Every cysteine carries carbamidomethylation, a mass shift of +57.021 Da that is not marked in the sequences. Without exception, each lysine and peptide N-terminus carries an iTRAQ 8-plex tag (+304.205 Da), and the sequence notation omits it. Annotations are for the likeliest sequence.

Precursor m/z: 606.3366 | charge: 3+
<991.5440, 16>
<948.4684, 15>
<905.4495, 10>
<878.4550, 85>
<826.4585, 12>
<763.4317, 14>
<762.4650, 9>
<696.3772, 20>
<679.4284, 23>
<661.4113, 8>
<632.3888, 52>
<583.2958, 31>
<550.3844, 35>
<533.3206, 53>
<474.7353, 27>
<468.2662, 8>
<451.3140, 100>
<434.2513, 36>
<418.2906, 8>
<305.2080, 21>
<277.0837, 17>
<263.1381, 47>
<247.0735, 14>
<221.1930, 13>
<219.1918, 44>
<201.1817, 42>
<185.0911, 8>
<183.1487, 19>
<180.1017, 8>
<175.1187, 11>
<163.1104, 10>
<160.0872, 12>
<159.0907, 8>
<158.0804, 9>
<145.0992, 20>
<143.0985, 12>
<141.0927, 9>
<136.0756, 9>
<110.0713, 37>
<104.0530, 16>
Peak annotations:
y1 451.3140
b5 878.4550
b2 533.3206
b3 632.3888
b1 434.2513
y2 550.3844
y3 679.4284
int. M[Oxidation]E 277.0837
immonium M 104.0530
b6 991.5440
b4 763.4317
int. MD 247.0735
y4 826.4585
y4-CH4SO 762.4650
y3-H2O 661.4113
Proposed peptide: EVVMDIM[Oxidation]EVK (99%)
Modifications: oxidation on M7 | Error: -3.1 ppm | Intensity explained: 52% | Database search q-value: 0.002 | Neutral mass: 1815.988 Da

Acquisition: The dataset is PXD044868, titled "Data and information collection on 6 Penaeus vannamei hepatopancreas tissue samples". This one is from Penaeus vannamei. Protease for the digest: trypsin. Acquisition was done on Q Exactive HF.